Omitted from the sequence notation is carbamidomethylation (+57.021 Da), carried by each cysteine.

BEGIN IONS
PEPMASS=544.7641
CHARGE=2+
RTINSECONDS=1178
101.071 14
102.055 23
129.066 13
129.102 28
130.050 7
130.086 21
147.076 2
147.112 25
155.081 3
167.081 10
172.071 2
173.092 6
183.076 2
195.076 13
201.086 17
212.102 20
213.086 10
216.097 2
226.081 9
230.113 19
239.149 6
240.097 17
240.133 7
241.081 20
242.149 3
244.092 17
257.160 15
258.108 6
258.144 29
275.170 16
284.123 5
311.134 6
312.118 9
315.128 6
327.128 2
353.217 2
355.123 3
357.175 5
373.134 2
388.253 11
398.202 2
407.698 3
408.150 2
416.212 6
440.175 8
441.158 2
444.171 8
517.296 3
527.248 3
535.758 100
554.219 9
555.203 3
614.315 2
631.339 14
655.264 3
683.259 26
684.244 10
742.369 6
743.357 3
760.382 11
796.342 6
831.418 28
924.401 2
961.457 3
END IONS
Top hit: QEAENEIQK, 99%
Formula: C44H73N13O19
Explained intensity: 83%
Protein: Major antigen (Bma-lfi-1.2, A0A4E9EQ38)
Protein positions: 1173-1181
Order not shown by the fragments: Q1-E2
Ion assignments: 535.76 = parent-H2O^2, 258.14 = y2-NH3, 129.10 = y1-H2O, 831.42 = y7, 683.26 = b6-H2O, 147.11 = y1, 102.06 = Imm-E, 130.09 = y1-NH3, 241.08 = b2-NH3, 230.11 = a2, 240.10 = b2-H2O, 244.09 = int EN, 201.09 = int EA, 275.17 = y2, 257.16 = y2-H2O, 631.34 = y5, 101.07 = a1, 388.25 = y3, 760.38 = y6, 684.24 = b6-NH3, 554.22 = b5-H2O, 226.08 = int EN-H2O, 312.12 = b3-NH3, 440.18 = b4-H2O, 444.17 = int EAEN, 416.21 = y7^2, 258.11 = b2, 796.34 = b7-H2O, 742.37 = y6-H2O, 173.09 = int EA-CO, 311.13 = b3-H2O, 315.13 = int AEN, 357.18 = int NEI, 517.30 = y4, 743.36 = y6-NH3, 242.15 = int IQ, 355.12 = int ENE-H2O, 555.20 = b5-NH3, 407.70 = y7-NH3^2, 441.16 = b4-NH3, 216.10 = int EN-CO, 614.32 = y5-NH3, 924.40 = b8-H2O, 373.13 = int ENE, 183.08 = int EA-H2O

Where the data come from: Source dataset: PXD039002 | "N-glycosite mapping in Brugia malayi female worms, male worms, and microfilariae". Taxon: Brugia malayi. Experimental condition: material: whole worms; time: adult female; treatment: PNGase F deglycosylation in 18O water; extract: total tryptic peptides (no enrichment). Protease used: trypsin. Instrument: Q Exactive (fragmentation by HCD).